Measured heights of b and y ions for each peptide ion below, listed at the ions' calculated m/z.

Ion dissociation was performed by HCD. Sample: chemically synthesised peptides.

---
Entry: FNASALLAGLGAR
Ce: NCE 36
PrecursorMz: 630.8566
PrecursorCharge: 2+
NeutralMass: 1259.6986
mz_array: [175.119, 246.156, 262.119, 303.178, 333.156, 416.262, 420.188, 473.283, 491.225, 544.320, 604.309, 657.404, 770.488, 841.525, 928.557, 999.595, 1113.637]
intensity_array: [20, 3, 100, 12, 25, 7, 3, 50, 4, 84, 2, 93, 76, 60, 83, 75, 10]
label: ["y1+", "y2+", "b2+", "y3+", "b3+", "y4+", "b4+", "y5+", "b5+", "y6+", "b6+", "y7+", "y8+", "y9+", "y10+", "y11+", "y12+"]

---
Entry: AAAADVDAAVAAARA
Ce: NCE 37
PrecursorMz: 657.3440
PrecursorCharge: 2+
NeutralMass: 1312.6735
mz_array: [143.081, 214.119, 246.156, 285.156, 317.193, 388.230, 400.183, 459.267, 499.251, 558.336, 614.278, 629.373, 685.315, 700.410, 815.437, 914.505, 1029.532, 1100.569, 1171.607]
intensity_array: [91, 89, 6, 17, 10, 22, 22, 40, 7, 39, 6, 51, 3, 74, 100, 41, 51, 25, 10]
label: ["b2+", "b3+", "y2+", "b4+", "y3+", "y4+", "b5+", "y5+", "b6+", "y6+", "b7+", "y7+", "b8+", "y8+", "y9+", "y10+", "y11+", "y12+", "y13+"]

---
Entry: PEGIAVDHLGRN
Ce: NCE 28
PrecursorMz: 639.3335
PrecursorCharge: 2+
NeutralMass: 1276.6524
mz_array: [133.061, 227.103, 284.124, 289.162, 346.183, 356.180, 397.208, 405.714, 441.233, 459.267, 468.245, 497.775, 526.286, 567.314, 573.307, 590.807, 596.326, 682.341, 711.353, 810.422, 819.400, 881.459, 932.484, 989.505, 994.543, 1051.564, 1180.607]
intensity_array: [10, 48, 59, 4, 30, 1, 55, 3, 12, 17, 35, 7, 82, 22, 34, 41, 62, 24, 56, 47, 12, 100, 12, 2, 9, 47, 13]
label: ["y1+", "b2+", "b3+", "y2+", "y3+", "y6++", "b4+", "y7++", "y8++", "y4+", "b5+", "y9++", "y10++", "b6+", "b11++", "y11++", "y5+", "b7+", "y6+", "y7+", "b8+", "y8+", "b9+", "b10+", "y9+", "y10+", "y11+"]

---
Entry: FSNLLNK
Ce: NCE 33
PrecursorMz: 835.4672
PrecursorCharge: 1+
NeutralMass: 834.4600
mz_array: [147.113, 235.108, 261.156, 349.151, 374.240, 462.235, 487.324, 575.319, 601.367]
intensity_array: [8, 20, 49, 100, 28, 53, 11, 10, 11]
label: ["y1+", "b2+", "y2+", "b3+", "y3+", "b4+", "y4+", "b5+", "y5+"]

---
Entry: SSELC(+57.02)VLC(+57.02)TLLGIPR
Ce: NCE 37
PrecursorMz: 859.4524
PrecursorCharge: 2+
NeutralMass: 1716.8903
mz_array: [175.071, 175.119, 272.172, 304.114, 385.256, 417.198, 442.277, 555.361, 668.445, 769.493, 929.524, 1042.608, 1141.676, 1301.707, 1414.791]
intensity_array: [15, 20, 83, 32, 6, 15, 45, 22, 13, 28, 85, 100, 65, 65, 14]
label: ["b2+", "y1+", "y2+", "b3+", "y3+", "b4+", "y4+", "y5+", "y6+", "y7+", "y8+", "y9+", "y10+", "y11+", "y12+"]